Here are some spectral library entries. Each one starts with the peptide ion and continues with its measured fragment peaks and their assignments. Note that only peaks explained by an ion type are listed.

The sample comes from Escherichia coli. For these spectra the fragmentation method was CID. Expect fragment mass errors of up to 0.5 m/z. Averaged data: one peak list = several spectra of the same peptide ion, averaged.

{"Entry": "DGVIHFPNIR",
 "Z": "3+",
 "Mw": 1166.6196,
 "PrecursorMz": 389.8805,
 "mz": [244.20, 254.20, 272.20, 392.40, 402.40, 448.90, 498.40, 526.90, 646.40, 647.50],
 "RelativeIntensity": [3, 2, 7, 3, 2, 100, 22, 4, 4, 1],
 "annotation": ["a3", "b3-H2O", "b3", "y6^2", "y3", "y7^2", "y8^2", "y9^2", "y5", "y5 iso1"]}
Assignment confidence: 99%

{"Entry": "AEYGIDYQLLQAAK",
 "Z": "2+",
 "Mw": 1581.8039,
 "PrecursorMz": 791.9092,
 "mz": [289.30, 400.30, 417.30, 421.30, 506.30, 530.40, 534.30, 610.30, 643.50, 644.40, 692.10, 934.60, 935.60, 940.50, 1049.60, 1050.60, 1053.60, 1054.60, 1162.60, 1163.50, 1166.60, 1167.50, 1219.60, 1220.50, 1436.70],
 "RelativeIntensity": [9, 8, 20, 8, 8, 20, 10, 25, 22, 9, 71, 39, 19, 9, 100, 43, 12, 7, 13, 12, 21, 10, 30, 13, 30],
 "annotation": ["y3", "y4-NH3", "y4", "b4", "a5", "y5", "b5", "y11^2", "y6", "y6 iso1", "y12^2", "y8", "y8 iso1", "b8", "y9", "y9 iso1", "b9", "b9 iso1", "y10", "y10 iso1", "b10", "b10 iso1", "y11", "y11 iso1", "b13"]}
Assignment confidence: 99%

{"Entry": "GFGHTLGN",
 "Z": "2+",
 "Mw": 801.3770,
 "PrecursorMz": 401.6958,
 "mz": [133.10, 173.10, 177.10, 190.10, 205.10, 303.20, 393.00, 500.30, 501.30, 580.20, 581.30, 582.20, 595.30, 596.30, 598.30, 599.30, 613.30, 614.30, 652.30, 653.30, 670.30, 671.30],
 "RelativeIntensity": [15, 14, 26, 20, 12, 4, 100, 8, 2, 7, 18, 5, 15, 4, 71, 17, 63, 18, 11, 4, 63, 23],
 "annotation": ["y1", "y2-NH3", "a2", "y2", "b2", "y3", "p-H2O^2", "b5", "b5 iso1", "y6-H2O", "y6-NH3", "y6-NH3 iso1", "b6-H2O", "b6-H2O iso1", "y6", "y6 iso1", "b6", "b6 iso1", "b7-H2O", "b7-H2O iso1", "b7", "b7 iso1"]}
Assignment confidence: 99%

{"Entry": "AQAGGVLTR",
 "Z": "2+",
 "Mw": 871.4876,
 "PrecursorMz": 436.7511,
 "mz": [175.20, 183.10, 200.00, 271.20, 276.20, 372.30, 389.30, 390.30, 484.30, 488.40, 545.40, 546.30, 580.30, 597.40, 598.40, 602.40, 603.40, 673.40, 674.40, 784.50],
 "RelativeIntensity": [2, 9, 23, 11, 4, 8, 11, 2, 4, 4, 7, 2, 2, 3, 2, 38, 11, 100, 32, 3],
 "annotation": ["y1", "b2-NH3", "b2", "b3", "y2", "y3-NH3", "y3", "y3 iso1", "b6", "y4", "y5", "y5 iso1", "b7-NH3", "b7", "b7 iso1", "y6", "y6 iso1", "y7", "y7 iso1", "y8-NH3"]}
Assignment confidence: 99%

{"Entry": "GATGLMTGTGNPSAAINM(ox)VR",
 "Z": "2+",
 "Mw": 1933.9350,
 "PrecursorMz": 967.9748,
 "mz": [513.30, 535.20, 614.40, 632.50, 648.40, 719.40, 720.40, 759.50, 768.50, 772.40, 790.50, 829.50, 830.40, 877.50, 895.10, 904.30, 943.50, 974.60, 975.60, 1088.50, 1089.60, 1145.60, 1146.50, 1198.60, 1216.40, 1217.40, 1246.50, 1247.50, 1285.50, 1287.60, 1288.70, 1303.50, 1304.50, 1382.60, 1383.60, 1400.60, 1401.60, 1404.60, 1405.70, 1535.60, 1536.70, 1760.70, 1761.80],
 "RelativeIntensity": [15, 60, 31, 13, 34, 68, 18, 14, 12, 31, 29, 23, 14, 16, 21, 14, 20, 100, 56, 43, 25, 98, 59, 19, 21, 18, 29, 24, 13, 21, 14, 66, 57, 14, 16, 46, 16, 55, 37, 22, 20, 20, 16],
 "annotation": ["b6-H2O", "y4", "b7-H2O", "b7", "y5", "y6", "y6 iso1", "y15-H2O^2", "y15^2", "b9-H2O or y7-H2O", "y7 or b9", "b10-H2O", "b10-H2O iso1", "y8", "y18-H2O^2", "y18^2", "b11-H2O", "y9", "y9 iso1", "y10", "y10 iso1", "y11", "y11 iso1", "b14-H2O", "b14", "b14 iso1", "y12", "y12 iso1", "y13-H2O", "b15", "b15 iso1", "y13", "y13 iso1", "b16-H2O", "b16-NH3", "b16", "b16 iso1", "y14", "y14 iso1", "y15", "y15 iso1", "b19", "b19 iso1"]}
Assignment confidence: 99%

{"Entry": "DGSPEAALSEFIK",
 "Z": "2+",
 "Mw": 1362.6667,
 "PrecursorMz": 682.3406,
 "mz": [260.20, 536.30, 537.30, 539.20, 552.90, 557.20, 587.40, 596.40, 610.30, 611.20, 623.30, 624.30, 628.30, 629.40, 723.30, 736.40, 737.50, 741.30, 807.40, 808.50, 828.40, 878.50, 879.50, 957.40, 1007.50, 1104.40, 1105.50, 1217.40, 1218.40],
 "RelativeIntensity": [2, 4, 1, 2, 100, 2, 19, 5, 4, 2, 10, 2, 3, 1, 4, 12, 4, 4, 10, 3, 2, 9, 3, 2, 2, 13, 5, 3, 2],
 "annotation": ["y2", "y4", "y4 iso1", "b6-H2O", "y10^2", "b6", "y11-H2O^2", "y11^2", "b7-H2O", "b7-H2O iso1", "y5", "y5 iso1", "b7", "b7 iso1", "b8-H2O", "y6", "y6 iso1", "b8", "y7", "y7 iso1", "b9", "y8", "y8 iso1", "b10", "y9", "b11", "b11 iso1", "b12", "b12 iso1"]}
Assignment confidence: 99%